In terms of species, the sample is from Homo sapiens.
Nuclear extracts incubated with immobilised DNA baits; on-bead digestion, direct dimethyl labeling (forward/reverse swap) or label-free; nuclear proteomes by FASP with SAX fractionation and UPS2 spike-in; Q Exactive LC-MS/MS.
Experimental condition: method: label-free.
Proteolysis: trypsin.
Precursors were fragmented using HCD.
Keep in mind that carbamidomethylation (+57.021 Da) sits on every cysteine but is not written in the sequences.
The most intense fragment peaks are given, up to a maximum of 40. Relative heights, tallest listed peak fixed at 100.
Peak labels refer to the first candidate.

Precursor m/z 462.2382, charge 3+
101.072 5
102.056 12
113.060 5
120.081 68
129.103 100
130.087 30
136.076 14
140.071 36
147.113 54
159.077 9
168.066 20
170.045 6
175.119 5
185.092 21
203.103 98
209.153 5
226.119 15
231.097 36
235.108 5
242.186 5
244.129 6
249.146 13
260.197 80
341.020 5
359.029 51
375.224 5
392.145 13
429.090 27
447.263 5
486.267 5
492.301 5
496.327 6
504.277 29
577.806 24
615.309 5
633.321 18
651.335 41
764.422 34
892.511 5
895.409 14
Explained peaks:
mz,ion
147.113,y1 +K
260.197,y2 +L
375.224,y3 +D
651.335,y5 +FE
764.422,y6 +L
892.511,y7 +K
504.277,y8++ +D
577.806,y9++ +F
231.097,b2 +TE
129.103,y1-H2O
130.087,y1-NH3
242.186,y2-H2O
633.321,y5-H2O
203.103,a2
244.129,internal DK
392.145,internal EFD
102.056,Imm-E
120.081,Imm-F
Best candidate: TEFDKLFEDLK
Certainty: high, 99%
Modifications: none; Calculated monoisotopic mass: 1383.6922 Da; Mass error: +0.4 ppm; Matched intensity: 70%; Bond coverage: 8 of 10; Residues the ladder does not order: T1-E2, F7-E8